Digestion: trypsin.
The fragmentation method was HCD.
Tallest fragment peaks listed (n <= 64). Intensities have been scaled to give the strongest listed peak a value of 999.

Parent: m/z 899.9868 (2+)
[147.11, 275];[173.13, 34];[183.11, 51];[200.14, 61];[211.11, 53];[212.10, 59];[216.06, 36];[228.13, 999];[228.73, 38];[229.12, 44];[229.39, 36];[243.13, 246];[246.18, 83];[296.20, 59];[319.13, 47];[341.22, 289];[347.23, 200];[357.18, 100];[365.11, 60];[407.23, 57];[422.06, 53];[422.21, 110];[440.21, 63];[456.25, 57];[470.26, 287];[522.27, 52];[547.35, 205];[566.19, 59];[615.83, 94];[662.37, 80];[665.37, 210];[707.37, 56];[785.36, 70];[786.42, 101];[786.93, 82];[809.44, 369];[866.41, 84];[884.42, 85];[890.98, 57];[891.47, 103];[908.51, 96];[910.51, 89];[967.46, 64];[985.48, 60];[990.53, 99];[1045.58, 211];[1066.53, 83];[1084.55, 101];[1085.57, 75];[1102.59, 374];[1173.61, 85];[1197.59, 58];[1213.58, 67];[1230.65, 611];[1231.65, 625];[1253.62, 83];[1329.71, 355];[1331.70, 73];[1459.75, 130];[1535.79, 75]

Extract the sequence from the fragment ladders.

A neutral mass of 1797.959 Da follows from the precursor at m/z 899.9868 with charge 2+.

Take water plus a proton (19.018) as the start and read the y series from the C-terminus:
y1 147.11: +128.09 = K
y2 246.18: +99.07 = V
y3 347.23: +101.05 = T
y5 547.35: +200.12 = possibly L/I + S, or T + V (order not shown)
y6 662.37: +115.02 = D
y7 809.44: +147.07 = F
y8 908.51: +99.07 = V
y9 1045.58: +137.07 = H
y10 1102.59: +57.01 = G
y? 1230.65: +128.06 = possibly Q, or A + G (order not shown)
y? 1329.71: +99.06 = V
Difference between MH+ and the last y ion: 469.26 = an unresolved gap

Here is the b series, read from the N-terminus and starting from a proton (1.007):
b2 228.13: +227.12 = possibly A + R, or L/I + N, or Q + V (order not shown)
b3 341.22: +113.09 = L/I
b4 470.26: +129.04 = E
b? 891.47: +421.21 = an unresolved gap
b? 990.53: +99.06 = V

Partial sequence: {227.12}LEV{128.06}GHVFD{200.12}TVK. Mass does not tell L from I, so L stands for either.

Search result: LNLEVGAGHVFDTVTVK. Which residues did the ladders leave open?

227.12 = LN (calculated 227.127)
128.06 = GA (calculated 128.059)
200.12 = TV (calculated 200.116)
Total: 1797.962 Da calculated, 1797.959 Da from the precursor.

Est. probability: 99%
Labelled peaks: 147.11 y1+ | 246.18 y2+ | 347.23 y3+ | 547.35 y5+ | 662.37 y6+ | 809.44 y7+ | 908.51 y8+ | 1045.58 y9+ | 1102.59 y10+ | 1173.61 y11+ | 1230.65 y12+ | 615.83 y12++ | 1329.71 y13+ | 665.37 y13++ | 786.42 y15++ | 228.13 b2+ | 341.22 b3+ | 470.26 b4+ | 891.47 b9+ | 990.53 b10+ | 1085.57 y10-NH3+ | 211.11 b2-NH3+ | 1535.79 b15-H2O+ | 200.14 a2+ | 890.98 p-H2O++ | 243.13 internal-LE | 357.18 internal-NLE | 456.25 internal-NLEV | 1231.65 y12+ 13C